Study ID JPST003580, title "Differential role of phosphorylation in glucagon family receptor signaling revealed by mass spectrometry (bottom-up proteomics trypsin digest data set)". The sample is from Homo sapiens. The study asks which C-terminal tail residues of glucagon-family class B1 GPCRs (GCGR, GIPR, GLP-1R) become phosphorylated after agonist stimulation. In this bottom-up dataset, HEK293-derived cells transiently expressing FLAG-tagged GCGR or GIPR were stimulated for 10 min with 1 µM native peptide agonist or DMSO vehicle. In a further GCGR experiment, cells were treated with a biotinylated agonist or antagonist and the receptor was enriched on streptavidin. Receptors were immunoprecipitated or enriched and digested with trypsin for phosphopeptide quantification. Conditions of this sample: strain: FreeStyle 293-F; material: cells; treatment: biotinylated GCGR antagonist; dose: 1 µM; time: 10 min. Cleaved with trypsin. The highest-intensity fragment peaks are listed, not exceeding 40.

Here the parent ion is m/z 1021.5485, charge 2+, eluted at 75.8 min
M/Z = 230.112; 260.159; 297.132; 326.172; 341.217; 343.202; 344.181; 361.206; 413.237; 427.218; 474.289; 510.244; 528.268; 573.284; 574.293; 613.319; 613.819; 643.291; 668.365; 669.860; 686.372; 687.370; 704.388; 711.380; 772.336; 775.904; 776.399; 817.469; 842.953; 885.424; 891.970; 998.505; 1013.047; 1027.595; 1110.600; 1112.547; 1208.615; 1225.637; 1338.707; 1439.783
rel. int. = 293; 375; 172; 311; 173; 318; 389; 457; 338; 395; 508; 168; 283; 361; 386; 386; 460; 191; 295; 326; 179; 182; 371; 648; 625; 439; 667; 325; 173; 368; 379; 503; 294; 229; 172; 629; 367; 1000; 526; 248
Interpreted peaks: 260.159 is y2, 361.206 is y3, 474.289 is y4, 704.388 is y6, 817.469 is y7, 427.218 is b4, 528.268 is b5, 643.291 is b6, 772.336 is b7, 885.424 is b8, 998.505 is b9, 1112.547 is b10, 1225.637 is b11, 1338.707 is b12, 1439.783 is b13, 343.202 is y3-H2O, 344.181 is y3-NH3, 686.372 is y6-H2O, 1208.615 is b11-NH3, 1013.047 is prec-NH3^2, 230.112 is internal TQ, 341.217 is internal LLN, 413.237 is internal PTLT
Call: DPTLTDELLNILTELTQL
How sure: almost certain
Modifications: none
Molecular formula: C90H152N20O33
Precursor mass error: -0.3 ppm
Explained intensity: 61%
Backbone bonds with an ion: 13 of 17
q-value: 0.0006
Taxon: Homo sapiens
Precursor neutral mass: 2041.082 Da